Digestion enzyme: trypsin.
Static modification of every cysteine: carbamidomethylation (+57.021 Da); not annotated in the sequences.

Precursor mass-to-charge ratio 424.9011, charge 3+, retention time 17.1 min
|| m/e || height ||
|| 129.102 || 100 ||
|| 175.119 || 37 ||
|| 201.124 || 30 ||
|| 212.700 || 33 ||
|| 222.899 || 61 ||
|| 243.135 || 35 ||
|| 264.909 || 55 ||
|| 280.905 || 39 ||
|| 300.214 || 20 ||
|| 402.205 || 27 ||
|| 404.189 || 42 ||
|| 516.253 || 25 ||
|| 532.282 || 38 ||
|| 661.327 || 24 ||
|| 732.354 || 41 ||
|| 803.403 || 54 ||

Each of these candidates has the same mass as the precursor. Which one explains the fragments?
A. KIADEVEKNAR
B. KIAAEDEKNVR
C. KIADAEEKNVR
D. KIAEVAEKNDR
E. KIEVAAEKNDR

E fits best. Matches among the b and y ions: 2 for A, 2 for B, 2 for C, 6 for D and 8 for E.

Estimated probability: 99%
Annotation:
- 175.12: y1
- 243.14: int. IE
- 402.21: y7^2
- 404.19: y3
- 516.25: y9^2
- 532.28: y4
- 661.33: y5
- 732.35: y6
- 803.40: y7